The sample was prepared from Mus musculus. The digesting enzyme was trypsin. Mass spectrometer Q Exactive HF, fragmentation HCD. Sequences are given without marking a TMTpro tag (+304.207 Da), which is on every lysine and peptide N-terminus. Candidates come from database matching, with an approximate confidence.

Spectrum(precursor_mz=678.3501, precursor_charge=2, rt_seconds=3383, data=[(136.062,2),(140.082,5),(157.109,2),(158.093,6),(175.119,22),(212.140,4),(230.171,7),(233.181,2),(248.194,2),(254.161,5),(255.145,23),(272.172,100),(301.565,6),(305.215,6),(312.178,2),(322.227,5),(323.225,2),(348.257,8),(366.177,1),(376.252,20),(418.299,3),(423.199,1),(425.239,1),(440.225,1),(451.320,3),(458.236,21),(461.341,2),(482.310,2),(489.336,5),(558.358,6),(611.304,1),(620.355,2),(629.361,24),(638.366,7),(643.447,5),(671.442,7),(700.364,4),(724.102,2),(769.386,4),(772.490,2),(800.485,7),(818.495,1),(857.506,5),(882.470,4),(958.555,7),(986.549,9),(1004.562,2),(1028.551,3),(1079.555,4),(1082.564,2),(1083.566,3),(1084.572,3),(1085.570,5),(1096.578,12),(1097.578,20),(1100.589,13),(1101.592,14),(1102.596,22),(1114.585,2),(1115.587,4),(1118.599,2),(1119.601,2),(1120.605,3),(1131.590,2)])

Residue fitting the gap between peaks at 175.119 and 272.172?
The spacing comes out at 97.053. That corresponds to proline (P), residue mass 97.053.

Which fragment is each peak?
175.119: y1 +R; 272.172: y2 +P; 458.236: y4 +GE; 700.364: y6 +LE; 376.252: b1 +A; 489.336: b2 +I; 157.109: y1-H2O; 158.093: y1-NH3; 254.161: y2-H2O; 255.145: y2-NH3; 440.225: y4-H2O; 769.386: y7-H3PO4; 882.470: y8-H3PO4; 558.358: b3-H3PO4; 671.442: b4-H3PO4; 800.485: b5-H3PO4; 857.506: b6-H3PO4; 986.549: b7-H3PO4; 348.257: a1; 461.341: a2; 629.361: p-H3PO4++; 305.215: intact tag

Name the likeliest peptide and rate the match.
AIS(ph)LEGEPR (0.99)

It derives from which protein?
Disks large homolog 2 (Dlg2, Q91XM9), residues 412 to 420.

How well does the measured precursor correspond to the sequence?
Taking 678.3482 as the calculated m/z, the error equals +2.8 ppm.